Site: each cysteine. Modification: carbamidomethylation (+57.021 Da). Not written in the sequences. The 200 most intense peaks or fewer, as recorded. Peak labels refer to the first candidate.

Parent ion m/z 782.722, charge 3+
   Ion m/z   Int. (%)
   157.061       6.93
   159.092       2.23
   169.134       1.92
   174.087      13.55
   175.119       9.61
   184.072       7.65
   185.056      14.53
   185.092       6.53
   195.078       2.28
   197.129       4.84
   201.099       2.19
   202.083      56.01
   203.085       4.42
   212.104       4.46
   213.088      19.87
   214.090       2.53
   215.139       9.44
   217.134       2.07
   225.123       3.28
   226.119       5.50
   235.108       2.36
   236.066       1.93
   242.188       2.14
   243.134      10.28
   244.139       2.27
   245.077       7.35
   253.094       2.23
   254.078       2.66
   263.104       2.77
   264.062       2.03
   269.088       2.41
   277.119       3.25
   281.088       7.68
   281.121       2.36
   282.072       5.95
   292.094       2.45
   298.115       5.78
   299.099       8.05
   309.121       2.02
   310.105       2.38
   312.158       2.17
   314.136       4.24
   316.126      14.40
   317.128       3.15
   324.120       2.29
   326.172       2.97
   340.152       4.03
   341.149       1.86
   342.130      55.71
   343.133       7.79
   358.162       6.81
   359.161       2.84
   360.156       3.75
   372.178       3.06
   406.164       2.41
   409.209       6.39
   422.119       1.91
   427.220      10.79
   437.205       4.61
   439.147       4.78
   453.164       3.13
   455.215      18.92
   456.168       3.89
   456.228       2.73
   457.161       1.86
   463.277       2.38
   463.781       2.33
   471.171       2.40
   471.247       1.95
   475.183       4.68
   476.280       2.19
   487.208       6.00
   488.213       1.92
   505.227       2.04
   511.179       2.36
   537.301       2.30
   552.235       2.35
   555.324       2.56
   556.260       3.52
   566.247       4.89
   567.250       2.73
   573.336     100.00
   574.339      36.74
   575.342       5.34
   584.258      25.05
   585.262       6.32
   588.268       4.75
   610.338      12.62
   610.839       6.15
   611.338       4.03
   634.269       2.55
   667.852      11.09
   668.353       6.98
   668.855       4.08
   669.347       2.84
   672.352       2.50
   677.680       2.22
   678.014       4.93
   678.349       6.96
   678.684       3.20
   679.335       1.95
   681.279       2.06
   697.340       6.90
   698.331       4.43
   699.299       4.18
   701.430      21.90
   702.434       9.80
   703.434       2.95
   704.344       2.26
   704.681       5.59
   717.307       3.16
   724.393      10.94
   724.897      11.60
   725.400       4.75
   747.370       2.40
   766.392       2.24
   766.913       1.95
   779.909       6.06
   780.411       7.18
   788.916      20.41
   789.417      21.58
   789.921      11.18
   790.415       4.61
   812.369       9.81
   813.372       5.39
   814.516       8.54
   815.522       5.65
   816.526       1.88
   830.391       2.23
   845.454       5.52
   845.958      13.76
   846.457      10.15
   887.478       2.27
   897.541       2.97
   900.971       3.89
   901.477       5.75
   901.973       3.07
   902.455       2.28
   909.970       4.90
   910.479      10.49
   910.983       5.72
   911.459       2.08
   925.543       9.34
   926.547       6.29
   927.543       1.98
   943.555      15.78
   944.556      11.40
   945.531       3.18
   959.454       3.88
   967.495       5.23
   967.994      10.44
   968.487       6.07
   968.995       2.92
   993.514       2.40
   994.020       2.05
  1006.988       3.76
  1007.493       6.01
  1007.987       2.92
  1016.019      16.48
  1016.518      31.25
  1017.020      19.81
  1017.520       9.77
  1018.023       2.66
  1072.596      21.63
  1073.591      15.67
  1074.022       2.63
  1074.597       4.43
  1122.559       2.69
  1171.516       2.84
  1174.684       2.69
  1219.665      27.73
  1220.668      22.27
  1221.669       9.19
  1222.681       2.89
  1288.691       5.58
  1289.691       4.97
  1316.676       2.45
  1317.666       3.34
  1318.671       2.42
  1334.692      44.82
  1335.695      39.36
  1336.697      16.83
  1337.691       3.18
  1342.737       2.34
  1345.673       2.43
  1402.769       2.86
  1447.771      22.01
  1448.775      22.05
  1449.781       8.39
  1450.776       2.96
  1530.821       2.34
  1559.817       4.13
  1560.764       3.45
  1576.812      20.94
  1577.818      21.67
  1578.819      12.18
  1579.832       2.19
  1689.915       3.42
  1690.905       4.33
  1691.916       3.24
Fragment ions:
* 174.087 = a2
* 175.119 = y1
* 184.072 = b2-H2O
* 185.056 = b2-NH3
* 185.092 = int(PS)
* 197.129 = int(TL-H2O)
* 202.083 = b2
* 203.085 = b2 isotope
* 212.104 = int(NP)
* 213.088 = int(PD)
* 214.090 = int(PD) isotope
* 215.139 = int(TL)
* 225.123 = int(EI-H2O)
* 235.108 = int(DF-CO)
* 242.188 = int(LK)
* 243.134 = int(EI)
* 244.139 = int(EI) isotope
* 245.077 = int(DE)
* 263.104 = int(DF)
* 277.119 = int(FE)
* 298.115 = b3-H2O
* 299.099 = b3-NH3
* 316.126 = b3
* 317.128 = b3 isotope
* 324.120 = int(PDE-H2O)
* 340.152 = int(DEI-H2O)
* 342.130 = int(PDE)
* 343.133 = int(PDE) isotope
* 358.162 = int(DEI)
* 372.178 = int(EIE)
* 406.164 = int(FET(fo))
* 455.215 = int(PDEI)
* 463.277 = y8-H2O++
* 463.781 = y8-H2O++ isotope
* 471.247 = int(IEID)
* 476.280 = y4
* 505.227 = int(EIDF)
* 511.179 = b5-NH3
* 555.324 = y5-H2O
* 573.336 = y5
* 574.339 = y5 isotope
* 575.342 = y5 2nd isotope
* 584.258 = int(PDEIE)
* 585.262 = int(PDEIE) isotope
* 610.338 = y10++
* 610.839 = y10++ isotope
* 611.338 = y10++ 2nd isotope
* 667.852 = y11++
* 668.353 = y11++ isotope
* 668.855 = y11++ 2nd isotope
* 677.680 = y17+++
* 678.014 = y17+++ isotope
* 678.349 = y17+++ 2nd isotope
* 678.684 = y17+++ 3rd isotope
* 697.340 = int(PDEIEI)
* 701.430 = y6
* 702.434 = y6 isotope
* 703.434 = y6 2nd isotope
* 724.393 = y12++
* 724.897 = y12++ isotope
* 725.400 = y12++ 2nd isotope
* 779.909 = y13-H2O++
* 780.411 = y13-NH3++
* 788.916 = y13++
* 789.417 = y13++ isotope
* 789.921 = y13++ 2nd isotope
* 790.415 = y13++ 3rd isotope
* 814.516 = y7
* 815.522 = y7 isotope
* 816.526 = y7 2nd isotope
* 845.454 = y14++
* 900.971 = y15-H2O++
* 901.477 = y15-NH3++
* 901.973 = y15-NH3++ isotope
* 909.970 = y15++
* 910.479 = y15++ isotope
* 910.983 = y15++ 2nd isotope
* 925.543 = y8-H2O
* 926.547 = y8-H2O isotope
* 927.543 = y8-H2O 2nd isotope
* 943.555 = y8
* 944.556 = y8 isotope
* 967.495 = y16++
* 967.994 = y16++ isotope
* 968.487 = y16++ 2nd isotope
* 968.995 = y16++ 3rd isotope
* 1007.493 = y17-NH3++
* 1007.987 = y17-NH3++ isotope
* 1016.019 = y17++
* 1016.518 = y17++ isotope
* 1017.020 = y17++ 2nd isotope
* 1017.520 = y17++ 3rd isotope
* 1072.596 = y9
* 1073.591 = y9 isotope
* 1074.597 = y9 2nd isotope
* 1219.665 = y10
* 1220.668 = y10 isotope
* 1221.669 = y10 2nd isotope
* 1222.681 = y10 3rd isotope
* 1316.676 = y11-H2O
* 1317.666 = y11-NH3
* 1318.671 = y11-NH3 isotope
* 1334.692 = y11
* 1335.695 = y11 isotope
* 1336.697 = y11 2nd isotope
* 1337.691 = y11 3rd isotope
* 1447.771 = y12
* 1448.775 = y12 isotope
* 1449.781 = y12 2nd isotope
* 1450.776 = y12 3rd isotope
* 1576.812 = y13
* 1577.818 = y13 isotope
* 1578.819 = y13 2nd isotope
* 1579.832 = y13 3rd isotope
* 1689.915 = y14
* 1690.905 = y14 isotope
* 1691.916 = y14 2nd isotope
Putative peptide: NSNPDEIEIDFET(fo)LKPSTLR
Posterior probability: 90%
Modifications: formylation on T13
Cleavages seen: 16 of 19
Protein: Bromodomain-containing protein 4 (BRD4, O60885)
Order not fixed by the main ion series: N1-S2, S17-L19

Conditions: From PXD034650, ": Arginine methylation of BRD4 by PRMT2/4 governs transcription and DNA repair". The sample was taken from Homo sapiens. The sample: strain: HEK293T; material: Myc-BRD4 immunoprecipitate gel band; genotype: overexpression of Myc-BRD4. Digestion enzyme: trypsin. Instrument used: Orbitrap Fusion Lumos. Fragmentation used: HCD.